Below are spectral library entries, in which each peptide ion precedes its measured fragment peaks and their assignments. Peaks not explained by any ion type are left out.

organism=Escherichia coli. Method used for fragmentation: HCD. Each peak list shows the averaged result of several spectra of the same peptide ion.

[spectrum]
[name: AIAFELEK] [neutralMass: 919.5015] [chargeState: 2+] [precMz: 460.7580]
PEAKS
102.0554|22 <imm(E)>
120.0811|95 <imm(F)>
129.1025|89 <y1-H2O+>
130.0865|40 <y1-NH3+>
147.1129|97 <y1+>
157.1337|999 <a2+>
185.1287|275 <b2+>
191.1180|84 <int(AF-CO)>
219.1130|146 <int(AF)>
249.1238|13 <int(FE-CO)>
256.1657|29 <b3+>
258.1450|82 <y2-H2O+>
276.1556|102 <y2+>
277.1182|47 <int(FE)>
348.1556|190 <int(AFE)>
372.1766|14 <int(ELE)>
389.2395|120 <y3+>
390.1994|24 <int(FEL)>
500.2721|32 <y4-H2O+>
518.2823|76 <y4+>
665.3505|121 <y5+>
718.3749|12 <y6-H2O+>
736.3874|508 <y6+>
849.4715|15 <y7+>
Confidence: almost certain